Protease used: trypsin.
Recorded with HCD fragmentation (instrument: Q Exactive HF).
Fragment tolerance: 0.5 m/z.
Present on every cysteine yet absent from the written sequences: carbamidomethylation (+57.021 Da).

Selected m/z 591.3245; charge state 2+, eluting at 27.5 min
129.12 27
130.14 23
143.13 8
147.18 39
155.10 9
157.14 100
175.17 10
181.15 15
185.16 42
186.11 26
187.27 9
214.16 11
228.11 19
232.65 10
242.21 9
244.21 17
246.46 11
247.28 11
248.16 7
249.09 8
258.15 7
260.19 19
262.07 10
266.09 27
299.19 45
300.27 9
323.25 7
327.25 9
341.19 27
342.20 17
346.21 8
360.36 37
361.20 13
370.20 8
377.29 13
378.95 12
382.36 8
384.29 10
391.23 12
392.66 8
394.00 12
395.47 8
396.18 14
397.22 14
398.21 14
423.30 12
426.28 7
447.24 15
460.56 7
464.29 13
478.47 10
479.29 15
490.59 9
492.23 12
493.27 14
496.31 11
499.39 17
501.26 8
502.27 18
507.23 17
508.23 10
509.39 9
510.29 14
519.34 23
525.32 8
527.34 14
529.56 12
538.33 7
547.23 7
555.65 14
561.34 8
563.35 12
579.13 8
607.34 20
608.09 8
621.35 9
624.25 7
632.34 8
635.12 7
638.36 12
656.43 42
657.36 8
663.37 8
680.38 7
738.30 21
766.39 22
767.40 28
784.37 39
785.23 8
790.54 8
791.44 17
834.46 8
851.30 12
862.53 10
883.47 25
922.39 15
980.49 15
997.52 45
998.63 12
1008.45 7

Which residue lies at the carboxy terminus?
Lysine [K].

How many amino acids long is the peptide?
It has 10 residues.

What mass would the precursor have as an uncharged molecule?
A neutral mass of 1180.634 Da follows from (m/z − 1.00728) × 2.

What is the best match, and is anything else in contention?
ALNVQHQMLK (0.99)

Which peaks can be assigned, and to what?
157.14 = a2+, 997.52 = y8+, 299.19 = b3+, 656.43 = y5+, 185.16 = b2+, 784.37 = y6+, 147.18 = y1+, 767.40 = y6-NH3+, 129.12 = y1-H2O+, 883.47 = y7+, 519.34 = y4+, 260.19 = y2+, 502.27 = y4-NH3+, 499.39 = y8++, 791.44 = b7+, 922.39 = b8+, 980.49 = y8-NH3+, 398.21 = b4+, 391.23 = y3+, 998.63 = y8+ M+1, 242.21 = y2-H2O+, 501.26 = y4-H2O+, 785.23 = y6+ M+1, 663.37 = b6+, 657.36 = y5+ M+1, 392.66 = y6++

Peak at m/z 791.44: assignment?
Peak at m/z 791.44, assigned b7+: the first 7 residues (ALNVQHQ), charge 1+.

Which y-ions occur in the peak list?
y1, y2, y3, y4, y5, y6, y7 and y8.

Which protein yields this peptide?
Golgi integral membrane protein 4 (GOLIM4, O00461), residues 113 to 122.

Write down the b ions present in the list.
b2, b3, b4, b6, b7 and b8.